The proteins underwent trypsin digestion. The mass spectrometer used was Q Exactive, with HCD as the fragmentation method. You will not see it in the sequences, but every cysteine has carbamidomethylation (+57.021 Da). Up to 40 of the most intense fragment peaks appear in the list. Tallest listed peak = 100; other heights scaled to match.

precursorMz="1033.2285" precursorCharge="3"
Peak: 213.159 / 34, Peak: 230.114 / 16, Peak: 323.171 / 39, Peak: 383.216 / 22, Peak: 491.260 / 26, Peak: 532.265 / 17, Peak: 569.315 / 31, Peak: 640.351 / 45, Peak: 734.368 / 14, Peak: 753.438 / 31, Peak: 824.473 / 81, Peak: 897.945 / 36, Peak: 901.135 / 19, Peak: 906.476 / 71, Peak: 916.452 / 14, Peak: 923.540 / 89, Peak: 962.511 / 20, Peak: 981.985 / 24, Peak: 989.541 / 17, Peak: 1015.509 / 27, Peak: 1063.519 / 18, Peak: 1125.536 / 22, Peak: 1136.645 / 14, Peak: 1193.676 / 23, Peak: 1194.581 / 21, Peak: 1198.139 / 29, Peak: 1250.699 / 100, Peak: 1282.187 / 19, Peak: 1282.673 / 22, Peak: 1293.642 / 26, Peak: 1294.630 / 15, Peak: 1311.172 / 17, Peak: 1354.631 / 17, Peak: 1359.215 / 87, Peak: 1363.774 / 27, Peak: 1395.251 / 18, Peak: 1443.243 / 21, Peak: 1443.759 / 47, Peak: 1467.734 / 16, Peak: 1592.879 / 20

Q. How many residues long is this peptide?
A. The peptide has 31 residues.

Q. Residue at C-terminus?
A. Arginine, i.e. R.

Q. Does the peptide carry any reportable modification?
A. The answer is no.

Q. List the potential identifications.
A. IVPAPGPAPEAQFMVTQIGGNVVALASVAHR - 99%

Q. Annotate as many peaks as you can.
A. 213.159 [b2], 230.114 [internal TQ], 323.171 [internal PAPG], 383.216 [y3], 491.260 [internal PAPGPA], 569.315 [y5], 640.351 [y6], 753.438 [y7], 824.473 [y8], 923.540 [y9], 962.511 [y29+++], 1136.645 [y11], 1193.676 [y12], 1198.139 [y23++], 1250.699 [y13], 1282.187 [y25++], 1359.215 [y27++], 1363.774 [y14], 1443.243 [y29++], 1592.879 [y16]